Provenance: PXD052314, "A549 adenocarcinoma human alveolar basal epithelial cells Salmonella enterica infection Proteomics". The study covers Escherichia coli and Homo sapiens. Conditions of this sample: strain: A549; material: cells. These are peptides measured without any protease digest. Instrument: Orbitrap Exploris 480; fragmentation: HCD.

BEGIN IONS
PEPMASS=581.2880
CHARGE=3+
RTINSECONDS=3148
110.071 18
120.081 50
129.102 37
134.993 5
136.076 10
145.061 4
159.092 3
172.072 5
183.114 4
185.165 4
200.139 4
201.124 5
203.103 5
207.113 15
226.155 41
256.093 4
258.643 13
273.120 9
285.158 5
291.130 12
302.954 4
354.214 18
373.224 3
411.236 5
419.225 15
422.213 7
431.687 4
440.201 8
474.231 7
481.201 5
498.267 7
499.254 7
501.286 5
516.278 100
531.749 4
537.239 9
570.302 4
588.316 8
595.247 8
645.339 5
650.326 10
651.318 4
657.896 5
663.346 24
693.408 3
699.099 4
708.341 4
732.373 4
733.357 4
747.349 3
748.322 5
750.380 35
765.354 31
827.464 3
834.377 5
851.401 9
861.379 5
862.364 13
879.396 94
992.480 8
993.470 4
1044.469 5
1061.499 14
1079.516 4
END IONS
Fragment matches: {"y3 +QGS": 291.130, "y4 +K": 419.225, "y5 +P": 516.278, "y5++": 258.643, "y6 +F": 663.346, "y7 +S": 750.380, "b2 +NG": 172.072, "b3 +I": 285.158, "b4 +H": 422.213, "b5 +D": 537.239, "b6 +L": 650.326, "b7 +D": 765.354, "b8 +N": 879.396, "b8++": 440.201, "b9 +I": 992.480, "b10 +S": 1079.516, "y2-H2O": 145.061, "y3-H2O": 273.120, "y5-H2O": 498.267, "y5-NH3": 499.254, "y6-H2O": 645.339, "y7-H2O": 732.373, "y7-NH3": 733.357, "b7-H2O": 747.349, "b7-NH3": 748.322, "b8-H2O": 861.379, "b8-NH3": 862.364, "b8-NH3++": 431.687, "b10-H2O": 1061.499, "b10-NH3++": 531.749, "a8": 851.401, "IS-H2O internal": 183.114, "IS internal": 201.124, "PK internal": 226.155, "PKQ internal": 354.214, "FPK internal": 373.224, "PKQG internal": 411.236, "HDLD internal": 481.201, "FPKQ internal": 501.286, "Imm-H": 110.071, "Imm-F": 120.081}
Proposed sequence: NGIHDLDNISFPKQGS
Certainty: 0.99
Elemental formula: C75H116N22O26 | Theoretical neutral mass: 1740.8431 Da | Error: -0.5 ppm | Organism: Homo sapiens | Precursor neutral mass: 1740.842 Da